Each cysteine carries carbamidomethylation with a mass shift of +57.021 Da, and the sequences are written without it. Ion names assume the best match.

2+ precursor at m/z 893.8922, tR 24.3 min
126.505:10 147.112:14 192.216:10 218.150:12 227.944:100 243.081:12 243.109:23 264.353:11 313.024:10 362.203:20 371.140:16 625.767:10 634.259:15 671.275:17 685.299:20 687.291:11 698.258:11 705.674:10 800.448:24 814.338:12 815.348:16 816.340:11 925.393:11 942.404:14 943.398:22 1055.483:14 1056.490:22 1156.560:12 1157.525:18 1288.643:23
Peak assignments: 147.112 y1 +K; 362.203 y3 +SQ; 685.299 y5 +CY; 814.338 y6 +E; 942.404 y7 +Q; 1055.483 y8 +L; 243.081 b2-18; 371.140 b3-18
Top candidate: EMQNQTLQECYSQK [90%]
Chemical formula: C72H115N21O28S2
Calculated mass: 1785.7662 Da
Mass error: +2.0 ppm
Share of listed intensity explained: 23%
Backbone bonds with an ion: 6 of 13
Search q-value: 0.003
Order not fixed by the main ion series: E1-T6, C10-Y11, S12-Q13

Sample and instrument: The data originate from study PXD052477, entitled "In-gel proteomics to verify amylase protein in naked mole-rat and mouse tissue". Organisms in this study: Mus musculus and Heterocephalus glaber. For digestion, trypsin was used. Fragment spectra were generated by HCD and measured on Orbitrap Exploris 480.